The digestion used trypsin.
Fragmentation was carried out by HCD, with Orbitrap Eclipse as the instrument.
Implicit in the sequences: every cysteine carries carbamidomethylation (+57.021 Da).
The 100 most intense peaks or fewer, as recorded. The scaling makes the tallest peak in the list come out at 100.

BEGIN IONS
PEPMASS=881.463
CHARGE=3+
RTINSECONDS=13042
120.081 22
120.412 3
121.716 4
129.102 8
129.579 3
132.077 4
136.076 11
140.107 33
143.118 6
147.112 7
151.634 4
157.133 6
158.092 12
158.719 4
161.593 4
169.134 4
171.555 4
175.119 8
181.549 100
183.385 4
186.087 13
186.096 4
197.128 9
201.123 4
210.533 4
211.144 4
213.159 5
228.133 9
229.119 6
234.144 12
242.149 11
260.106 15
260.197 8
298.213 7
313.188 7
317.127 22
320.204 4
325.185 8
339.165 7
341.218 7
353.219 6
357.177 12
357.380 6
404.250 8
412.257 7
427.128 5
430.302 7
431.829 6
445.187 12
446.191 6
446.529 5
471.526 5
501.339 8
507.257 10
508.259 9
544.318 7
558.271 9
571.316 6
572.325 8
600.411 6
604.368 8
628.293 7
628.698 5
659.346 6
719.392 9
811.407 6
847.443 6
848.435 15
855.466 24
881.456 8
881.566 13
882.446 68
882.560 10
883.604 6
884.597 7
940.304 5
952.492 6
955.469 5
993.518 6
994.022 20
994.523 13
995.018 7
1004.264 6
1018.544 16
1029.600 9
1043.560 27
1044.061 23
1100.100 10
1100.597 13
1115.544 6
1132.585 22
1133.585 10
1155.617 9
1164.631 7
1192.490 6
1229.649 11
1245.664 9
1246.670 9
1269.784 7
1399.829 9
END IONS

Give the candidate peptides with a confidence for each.
NAMQIVGFMDHEAESVLAVVAAVLK (99%)

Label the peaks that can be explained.
120.081 is immonium F, 129.102 is y1-H2O, 147.112 is y1, 158.092 is a2, 186.087 is b2, 260.197 is y2, 317.127 is b3, 430.302 is y4, 445.187 is b4, 446.191 is b4 13C, 501.339 is y5, 558.271 is b5, 600.411 is y6, 881.456 is parent 3+, 883.604 is y9, 993.518 is y19 2+, 1269.784 is y13

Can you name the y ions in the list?
y1, y2, y4, y5, y6, y9, y13 and y19.

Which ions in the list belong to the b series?
b2, b3, b4 and b5.

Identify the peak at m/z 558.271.
Assignment for m/z 558.271: b5, i.e. the first 5 residues (NAMQI), charge 1+.